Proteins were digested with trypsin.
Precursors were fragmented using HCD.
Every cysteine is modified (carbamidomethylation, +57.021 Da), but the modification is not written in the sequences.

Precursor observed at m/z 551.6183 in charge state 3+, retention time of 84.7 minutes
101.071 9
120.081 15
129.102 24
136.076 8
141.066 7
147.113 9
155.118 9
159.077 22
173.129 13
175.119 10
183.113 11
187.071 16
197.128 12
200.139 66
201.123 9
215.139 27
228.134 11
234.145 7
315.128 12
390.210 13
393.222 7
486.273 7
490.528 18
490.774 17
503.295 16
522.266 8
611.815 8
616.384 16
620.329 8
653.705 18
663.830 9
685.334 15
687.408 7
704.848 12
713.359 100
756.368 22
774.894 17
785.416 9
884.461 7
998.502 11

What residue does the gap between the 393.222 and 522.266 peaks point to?
The residue matching the gap of 129.044 is glutamate (E), residue mass 129.043.

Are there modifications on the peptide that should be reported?
No, nothing to report.

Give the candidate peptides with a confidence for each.
NIGEQLNKAYEAFR
Conf.: 99%

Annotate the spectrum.
175.119  y1
393.222  y3
522.266  y4
685.334  y5
756.368  y6
884.461  y7
998.502  y8
620.329  y10^2
713.359  y12^2
228.134  b2
611.815  y10-NH3^2
704.848  y12-NH3^2
200.139  a2
159.077  int(GE-CO)
187.071  int(GE)
315.128  int(GEQ)
101.071  imm(Q)
120.081  imm(F)
136.076  imm(Y)

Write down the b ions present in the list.
b2.

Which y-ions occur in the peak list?
y1, y3, y4, y5, y6, y7, y8, y10 and y12.